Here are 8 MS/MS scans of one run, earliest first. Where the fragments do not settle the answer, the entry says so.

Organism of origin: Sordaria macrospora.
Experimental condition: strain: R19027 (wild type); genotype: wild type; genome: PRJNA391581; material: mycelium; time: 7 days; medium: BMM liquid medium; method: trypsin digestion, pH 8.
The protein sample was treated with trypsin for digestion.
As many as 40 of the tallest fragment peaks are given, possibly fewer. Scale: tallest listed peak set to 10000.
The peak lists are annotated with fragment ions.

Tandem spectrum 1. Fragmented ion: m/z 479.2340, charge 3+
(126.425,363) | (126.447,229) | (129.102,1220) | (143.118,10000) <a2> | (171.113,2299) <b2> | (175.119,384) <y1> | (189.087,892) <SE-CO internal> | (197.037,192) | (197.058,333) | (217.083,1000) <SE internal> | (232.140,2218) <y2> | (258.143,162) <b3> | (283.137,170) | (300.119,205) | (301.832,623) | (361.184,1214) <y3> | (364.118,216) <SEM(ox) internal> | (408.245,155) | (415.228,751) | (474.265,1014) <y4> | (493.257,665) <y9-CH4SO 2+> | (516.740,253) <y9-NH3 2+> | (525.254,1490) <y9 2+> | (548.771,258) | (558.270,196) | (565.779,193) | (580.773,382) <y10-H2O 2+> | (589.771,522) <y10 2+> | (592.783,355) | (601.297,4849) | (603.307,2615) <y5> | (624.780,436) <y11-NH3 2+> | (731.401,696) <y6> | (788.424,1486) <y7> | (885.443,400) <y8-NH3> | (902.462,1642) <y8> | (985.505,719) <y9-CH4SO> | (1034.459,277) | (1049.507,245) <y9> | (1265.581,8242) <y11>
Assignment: AVSEM(ox)NGKEIEGR (prob. 0.99)

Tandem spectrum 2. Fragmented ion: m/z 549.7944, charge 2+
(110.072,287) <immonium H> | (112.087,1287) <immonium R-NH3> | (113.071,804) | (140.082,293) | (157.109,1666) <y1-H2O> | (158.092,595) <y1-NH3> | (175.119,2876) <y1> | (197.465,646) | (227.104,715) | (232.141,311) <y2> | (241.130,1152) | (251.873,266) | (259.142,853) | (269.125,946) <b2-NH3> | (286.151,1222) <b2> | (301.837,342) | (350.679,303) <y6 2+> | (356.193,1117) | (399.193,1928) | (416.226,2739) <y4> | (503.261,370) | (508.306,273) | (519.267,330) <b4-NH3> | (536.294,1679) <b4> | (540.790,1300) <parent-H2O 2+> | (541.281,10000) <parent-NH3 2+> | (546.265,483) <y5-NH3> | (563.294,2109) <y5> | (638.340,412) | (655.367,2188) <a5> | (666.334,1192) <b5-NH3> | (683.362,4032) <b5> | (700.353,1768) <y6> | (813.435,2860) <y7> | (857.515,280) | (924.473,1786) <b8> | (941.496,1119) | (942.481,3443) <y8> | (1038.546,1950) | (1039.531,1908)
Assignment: REIHFPSGR (prob. 0.99)

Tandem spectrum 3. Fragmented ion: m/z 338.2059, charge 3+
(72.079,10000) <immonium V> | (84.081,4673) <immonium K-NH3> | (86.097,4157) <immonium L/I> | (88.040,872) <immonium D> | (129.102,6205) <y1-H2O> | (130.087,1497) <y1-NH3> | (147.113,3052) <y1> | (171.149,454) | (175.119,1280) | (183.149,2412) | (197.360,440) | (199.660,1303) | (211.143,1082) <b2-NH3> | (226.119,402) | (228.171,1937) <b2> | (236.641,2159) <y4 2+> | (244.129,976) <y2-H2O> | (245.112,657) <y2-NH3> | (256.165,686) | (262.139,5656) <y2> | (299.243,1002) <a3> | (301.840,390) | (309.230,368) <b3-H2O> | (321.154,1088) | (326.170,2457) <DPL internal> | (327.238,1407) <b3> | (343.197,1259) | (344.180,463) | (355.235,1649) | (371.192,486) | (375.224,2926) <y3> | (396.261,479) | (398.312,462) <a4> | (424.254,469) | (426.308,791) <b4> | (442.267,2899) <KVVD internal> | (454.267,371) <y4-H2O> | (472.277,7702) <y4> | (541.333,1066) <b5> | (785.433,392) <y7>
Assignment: VKVVDPLDK (prob. 0.99)

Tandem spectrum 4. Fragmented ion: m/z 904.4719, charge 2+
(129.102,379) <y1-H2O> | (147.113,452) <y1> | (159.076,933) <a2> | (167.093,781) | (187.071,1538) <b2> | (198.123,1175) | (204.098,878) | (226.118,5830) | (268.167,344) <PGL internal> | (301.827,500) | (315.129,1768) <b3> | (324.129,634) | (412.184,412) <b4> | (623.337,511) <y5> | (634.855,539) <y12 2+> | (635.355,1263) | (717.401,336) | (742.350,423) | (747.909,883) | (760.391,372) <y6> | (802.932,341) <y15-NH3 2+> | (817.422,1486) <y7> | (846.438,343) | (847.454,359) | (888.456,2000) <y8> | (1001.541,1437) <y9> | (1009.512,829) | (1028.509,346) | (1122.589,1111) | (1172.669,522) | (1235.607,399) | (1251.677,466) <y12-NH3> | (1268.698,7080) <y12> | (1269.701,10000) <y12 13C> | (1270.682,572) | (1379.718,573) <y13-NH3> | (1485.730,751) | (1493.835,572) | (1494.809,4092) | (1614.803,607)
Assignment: DAQPQPGLIAGHAEYIK (prob. 0.99)

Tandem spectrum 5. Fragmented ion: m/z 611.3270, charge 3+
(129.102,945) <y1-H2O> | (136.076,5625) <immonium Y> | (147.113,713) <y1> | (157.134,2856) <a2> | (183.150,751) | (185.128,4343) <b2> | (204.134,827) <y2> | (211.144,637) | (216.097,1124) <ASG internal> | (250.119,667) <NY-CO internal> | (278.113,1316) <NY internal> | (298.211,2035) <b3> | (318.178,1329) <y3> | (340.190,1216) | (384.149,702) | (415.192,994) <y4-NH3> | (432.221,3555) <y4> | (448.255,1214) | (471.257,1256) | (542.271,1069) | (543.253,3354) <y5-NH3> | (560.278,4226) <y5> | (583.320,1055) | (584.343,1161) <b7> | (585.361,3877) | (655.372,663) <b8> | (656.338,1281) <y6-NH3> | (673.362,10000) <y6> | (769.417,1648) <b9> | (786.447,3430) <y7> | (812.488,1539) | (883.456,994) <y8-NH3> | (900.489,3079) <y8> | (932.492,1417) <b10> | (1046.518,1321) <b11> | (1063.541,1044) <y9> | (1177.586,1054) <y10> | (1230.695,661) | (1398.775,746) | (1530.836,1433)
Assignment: LALASGAANYNILQNNGK (prob. 0.99)

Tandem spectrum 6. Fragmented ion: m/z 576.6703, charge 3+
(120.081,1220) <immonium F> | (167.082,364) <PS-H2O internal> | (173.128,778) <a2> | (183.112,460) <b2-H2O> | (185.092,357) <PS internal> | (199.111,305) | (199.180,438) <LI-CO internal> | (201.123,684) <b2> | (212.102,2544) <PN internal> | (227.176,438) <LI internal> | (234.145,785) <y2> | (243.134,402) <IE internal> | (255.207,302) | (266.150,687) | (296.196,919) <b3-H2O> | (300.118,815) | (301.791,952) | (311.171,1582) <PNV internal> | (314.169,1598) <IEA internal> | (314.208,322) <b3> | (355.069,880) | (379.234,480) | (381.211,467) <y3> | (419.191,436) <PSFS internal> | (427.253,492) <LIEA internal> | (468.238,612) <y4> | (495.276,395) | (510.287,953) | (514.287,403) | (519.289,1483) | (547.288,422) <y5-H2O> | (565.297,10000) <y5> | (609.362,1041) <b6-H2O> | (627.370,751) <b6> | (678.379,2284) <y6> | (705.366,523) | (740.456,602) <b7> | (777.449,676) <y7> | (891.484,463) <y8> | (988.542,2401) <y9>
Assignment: VTLIEALPNVLPSFSK (prob. 0.99)

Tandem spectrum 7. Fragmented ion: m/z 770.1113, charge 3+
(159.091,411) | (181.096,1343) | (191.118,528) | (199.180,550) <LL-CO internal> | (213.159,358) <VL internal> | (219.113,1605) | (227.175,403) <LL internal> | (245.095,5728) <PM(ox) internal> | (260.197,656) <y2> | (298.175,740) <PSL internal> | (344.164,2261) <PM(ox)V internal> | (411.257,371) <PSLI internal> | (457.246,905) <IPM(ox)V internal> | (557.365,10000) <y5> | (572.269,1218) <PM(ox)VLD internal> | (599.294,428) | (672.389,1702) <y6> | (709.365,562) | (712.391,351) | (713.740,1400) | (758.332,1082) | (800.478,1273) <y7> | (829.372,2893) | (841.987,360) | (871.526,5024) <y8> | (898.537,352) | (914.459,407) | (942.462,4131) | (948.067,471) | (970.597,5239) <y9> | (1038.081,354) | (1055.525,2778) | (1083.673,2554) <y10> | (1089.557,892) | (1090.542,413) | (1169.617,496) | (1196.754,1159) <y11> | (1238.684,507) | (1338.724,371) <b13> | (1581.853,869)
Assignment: GIPM(ox)VLDADALLLVAKDPSLIK (prob. 0.90)

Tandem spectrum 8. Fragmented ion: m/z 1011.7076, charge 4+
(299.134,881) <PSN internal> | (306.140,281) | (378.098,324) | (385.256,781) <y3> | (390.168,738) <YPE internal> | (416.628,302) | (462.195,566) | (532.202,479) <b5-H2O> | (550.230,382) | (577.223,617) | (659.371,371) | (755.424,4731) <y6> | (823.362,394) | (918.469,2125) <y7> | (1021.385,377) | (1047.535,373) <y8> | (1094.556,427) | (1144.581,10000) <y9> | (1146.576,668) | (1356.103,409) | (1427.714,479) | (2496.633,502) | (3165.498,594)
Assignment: DFETGFFNDAAEEDRYVAFVDPSNYPEYPSWPLR (prob. 0.60); other (prob. 0.40)